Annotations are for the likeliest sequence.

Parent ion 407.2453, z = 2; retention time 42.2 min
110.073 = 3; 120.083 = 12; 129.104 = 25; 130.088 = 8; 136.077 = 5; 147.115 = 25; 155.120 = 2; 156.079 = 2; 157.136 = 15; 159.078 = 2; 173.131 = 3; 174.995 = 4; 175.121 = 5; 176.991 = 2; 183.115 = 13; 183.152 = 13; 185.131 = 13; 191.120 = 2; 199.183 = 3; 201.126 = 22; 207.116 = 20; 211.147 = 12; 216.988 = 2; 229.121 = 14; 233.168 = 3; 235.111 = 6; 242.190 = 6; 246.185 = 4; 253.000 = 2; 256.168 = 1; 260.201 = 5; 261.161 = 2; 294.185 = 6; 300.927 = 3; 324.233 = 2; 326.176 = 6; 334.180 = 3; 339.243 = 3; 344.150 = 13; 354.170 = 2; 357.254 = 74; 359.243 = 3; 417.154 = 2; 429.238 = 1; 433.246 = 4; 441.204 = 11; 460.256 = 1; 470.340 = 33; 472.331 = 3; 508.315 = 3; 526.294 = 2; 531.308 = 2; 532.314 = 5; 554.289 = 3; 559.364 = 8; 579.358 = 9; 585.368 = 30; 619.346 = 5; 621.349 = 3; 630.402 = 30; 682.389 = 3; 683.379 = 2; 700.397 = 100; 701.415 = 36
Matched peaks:
129.104  y1-H2O
130.088  y1-NH3
147.115  y1
183.152  LP-CO internal
201.126  a2
211.147  LP internal
229.121  b2
242.190  y2-H2O
260.201  y2
324.233  LPI internal
326.176  DLP internal
339.243  y3-H2O
344.150  b3
357.254  y3
441.204  DDLP internal
470.340  y4
526.294  a5
554.289  b5
585.368  y5
682.389  y6-H2O
700.397  y6
Sequence: IDDLPIK
Assignment confidence: confident
Calculated monoisotopic mass: 812.4644 Da | Mass error: +14.3 ppm | Bond coverage: 6 of 6 | From protein: Replication-associated protein (C122C_0155, A0ABM9V4Y4) | Protein positions: 85-91 | Organism: Leuconostoc gasicomitatum | Neutral mass: 812.476 Da
Probably mixed in: IAASLALR, charge 2, m/z 407.77; its peaks: y1 175.121, b2 185.131, b3 256.168, y3 359.243, y4 472.331, y5 559.364, y6 630.402

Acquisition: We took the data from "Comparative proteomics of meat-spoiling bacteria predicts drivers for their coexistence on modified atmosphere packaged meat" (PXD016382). The protein sample was treated with trypsin for digestion. The instrument in this experiment was Q Exactive HF-X; ions were fragmented by HCD.